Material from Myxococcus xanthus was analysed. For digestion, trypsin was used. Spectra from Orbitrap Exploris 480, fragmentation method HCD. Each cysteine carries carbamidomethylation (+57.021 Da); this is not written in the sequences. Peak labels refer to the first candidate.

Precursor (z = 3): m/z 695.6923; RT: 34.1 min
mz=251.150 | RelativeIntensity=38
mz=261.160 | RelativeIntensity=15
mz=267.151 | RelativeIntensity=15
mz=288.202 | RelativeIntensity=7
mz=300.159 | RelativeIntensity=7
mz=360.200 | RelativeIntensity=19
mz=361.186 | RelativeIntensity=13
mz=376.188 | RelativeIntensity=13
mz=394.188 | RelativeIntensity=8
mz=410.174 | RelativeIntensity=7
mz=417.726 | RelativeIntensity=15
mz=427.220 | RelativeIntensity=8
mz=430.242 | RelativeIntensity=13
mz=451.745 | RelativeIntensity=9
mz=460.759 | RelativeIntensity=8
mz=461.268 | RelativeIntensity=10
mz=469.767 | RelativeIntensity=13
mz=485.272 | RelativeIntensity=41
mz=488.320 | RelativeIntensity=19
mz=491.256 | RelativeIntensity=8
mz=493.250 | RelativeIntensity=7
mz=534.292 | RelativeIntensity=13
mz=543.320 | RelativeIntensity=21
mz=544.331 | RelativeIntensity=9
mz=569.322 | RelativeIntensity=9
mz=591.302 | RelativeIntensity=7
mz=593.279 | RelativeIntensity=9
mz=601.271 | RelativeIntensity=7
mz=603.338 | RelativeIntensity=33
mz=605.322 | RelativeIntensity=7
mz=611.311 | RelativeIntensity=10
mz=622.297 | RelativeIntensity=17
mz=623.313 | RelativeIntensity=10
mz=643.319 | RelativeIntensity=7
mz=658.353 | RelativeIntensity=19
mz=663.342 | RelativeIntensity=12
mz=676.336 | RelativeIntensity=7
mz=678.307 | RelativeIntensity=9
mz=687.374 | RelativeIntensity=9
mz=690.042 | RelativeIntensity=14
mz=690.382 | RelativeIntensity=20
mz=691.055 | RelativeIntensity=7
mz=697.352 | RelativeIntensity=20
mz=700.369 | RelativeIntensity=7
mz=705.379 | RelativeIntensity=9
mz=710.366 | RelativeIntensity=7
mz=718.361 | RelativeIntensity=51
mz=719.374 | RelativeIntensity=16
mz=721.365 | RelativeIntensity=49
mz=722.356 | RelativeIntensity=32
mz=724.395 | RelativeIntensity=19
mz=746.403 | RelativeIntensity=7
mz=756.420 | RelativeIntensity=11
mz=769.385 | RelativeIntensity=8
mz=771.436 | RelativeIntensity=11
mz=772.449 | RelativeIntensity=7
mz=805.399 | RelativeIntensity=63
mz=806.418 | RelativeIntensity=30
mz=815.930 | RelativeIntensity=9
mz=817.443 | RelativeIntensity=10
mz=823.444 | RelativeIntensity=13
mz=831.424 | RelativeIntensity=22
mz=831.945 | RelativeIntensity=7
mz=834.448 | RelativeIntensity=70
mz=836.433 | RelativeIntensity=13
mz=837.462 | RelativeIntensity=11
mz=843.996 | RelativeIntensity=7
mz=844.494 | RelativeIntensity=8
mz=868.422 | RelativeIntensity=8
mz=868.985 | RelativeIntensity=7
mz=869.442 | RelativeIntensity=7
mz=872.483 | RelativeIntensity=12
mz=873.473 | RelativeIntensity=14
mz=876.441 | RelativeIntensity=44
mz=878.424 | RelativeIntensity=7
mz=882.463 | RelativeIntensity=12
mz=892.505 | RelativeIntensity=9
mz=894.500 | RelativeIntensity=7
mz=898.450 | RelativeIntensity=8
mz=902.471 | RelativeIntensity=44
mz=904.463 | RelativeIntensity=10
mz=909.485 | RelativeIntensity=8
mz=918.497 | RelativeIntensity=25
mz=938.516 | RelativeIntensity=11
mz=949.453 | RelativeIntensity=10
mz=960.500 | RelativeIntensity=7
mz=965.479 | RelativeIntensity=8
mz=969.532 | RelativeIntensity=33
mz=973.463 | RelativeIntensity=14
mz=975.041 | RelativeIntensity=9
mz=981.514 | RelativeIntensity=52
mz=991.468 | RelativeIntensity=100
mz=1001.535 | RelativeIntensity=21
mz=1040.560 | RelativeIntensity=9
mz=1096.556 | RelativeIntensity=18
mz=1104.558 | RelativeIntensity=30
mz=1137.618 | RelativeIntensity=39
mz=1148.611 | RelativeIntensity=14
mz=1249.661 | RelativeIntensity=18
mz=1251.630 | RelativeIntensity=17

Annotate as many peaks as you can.
288.202 y2 +IR; 488.320 y4 +SL; 603.338 y5 +D; 718.361 y6 +D; 805.399 y7 +S; 876.441 y8 +A; 991.468 y9 +D; 1104.558 y10 +L; 1251.630 y11 +F; 394.188 b4; 493.250 b5 +V; 622.297 b6 +E; 721.365 b7 +V; 361.186 b7(2+); 834.448 b8 +L; 417.726 b8(2+); 981.514 b9 +F; 491.256 b9(2+); 605.322 b11(2+) +LD; 700.369 y6-H2O; 973.463 y9-H2O; 376.188 FLD internal

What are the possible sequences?
* AGHQVEVLFLDASDDSLIR (99%)
Another precursor seems to contribute: HLTTSALLTFVAIDKDGQR (3+, m/z 696.05): 251.150 b2; 360.200 y3; 611.311 b6; 724.395 b7; 902.471 y8; 1001.535 y9; 1148.611 y10; 1249.661 y11